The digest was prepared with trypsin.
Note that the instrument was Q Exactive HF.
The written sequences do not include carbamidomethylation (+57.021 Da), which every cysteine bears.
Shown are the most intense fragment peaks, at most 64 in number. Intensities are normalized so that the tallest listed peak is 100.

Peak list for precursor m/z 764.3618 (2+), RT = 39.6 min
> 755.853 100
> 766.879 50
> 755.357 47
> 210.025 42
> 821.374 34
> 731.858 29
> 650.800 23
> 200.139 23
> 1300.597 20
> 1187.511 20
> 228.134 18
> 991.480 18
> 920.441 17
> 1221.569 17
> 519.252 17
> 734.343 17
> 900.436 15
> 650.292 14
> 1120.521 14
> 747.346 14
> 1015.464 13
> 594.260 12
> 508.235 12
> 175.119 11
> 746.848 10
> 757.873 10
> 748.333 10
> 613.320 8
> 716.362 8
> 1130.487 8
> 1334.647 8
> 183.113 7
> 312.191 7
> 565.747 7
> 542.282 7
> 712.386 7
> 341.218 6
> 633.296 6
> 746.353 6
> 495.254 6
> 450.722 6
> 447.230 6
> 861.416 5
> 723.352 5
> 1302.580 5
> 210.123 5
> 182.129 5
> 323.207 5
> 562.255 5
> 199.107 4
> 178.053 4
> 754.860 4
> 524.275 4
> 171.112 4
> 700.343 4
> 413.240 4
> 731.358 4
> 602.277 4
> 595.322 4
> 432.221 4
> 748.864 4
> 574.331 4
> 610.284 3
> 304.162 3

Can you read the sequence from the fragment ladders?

With a charge of 2+, the precursor at m/z 764.3618 amounts to 1526.709 Da as a neutral molecule.

y ladder, starting at 19.018 for water plus a proton, read from the C-terminus:
y1 175.119: +156.101 = R
y2 304.162: +129.043 = E
y3 432.221: +128.059 = Q
y4 519.252: +87.031 = S
y5 650.292: +131.040 = M
y7 900.436: +250.144 = a mass that would fit H + L/I
y8 1015.464: +115.028 = D
y9 1130.487: +115.023 = perhaps D
y10 1187.511: +57.024 = G
y11 1300.597: +113.086 = L/I
Intact peptide (MH+) less the final y ion: 227.12 = a mass that would fit A + R, or L/I + N, or Q + V

Starting from a proton (1.007), the b series reads from the N-terminus:
b2 228.134: +227.127 = a mass that would fit A + R, or L/I + N, or Q + V
b3 341.218: +113.084 = L/I

The steps fix <227.127>LG<115.023>D<250.144>MSQER, where a mass stands for residues that they leave open. I and L are not distinguished.

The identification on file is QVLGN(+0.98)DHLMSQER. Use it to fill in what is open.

QV weighs 227.127, for the gap of 227.127.
N(+0.98) weighs 115.027, for the gap of 115.023.
HL weighs 250.143, for the gap of 250.144.
Total: 1526.715 Da calculated, 1526.709 Da from the precursor.

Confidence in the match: 99%
Fragment ions: LG internal (171.112), y1 (175.119), a2 (200.139), b2-H2O (210.123), b2 (228.134), y2 (304.162), b3-H2O (323.207), b3 (341.218), y3 (432.221), y7^2+ (450.722), b5-H2O (495.254), y8^2+ (508.235), y4 (519.252), y9^2+ (565.747), y10^2+ (594.260), b6-H2O (610.284), y5 (650.292), y11^2+ (650.800), y6-NH3 (746.353), b7-H2O (747.346), b7-NH3 (748.333), precursor-H2O^2+ (755.357), precursor-NH3^2+ (755.853), b8-NH3 (861.416), y7 (900.436), y8 (1015.464), y9 (1130.487), y10 (1187.511), y11 (1300.597)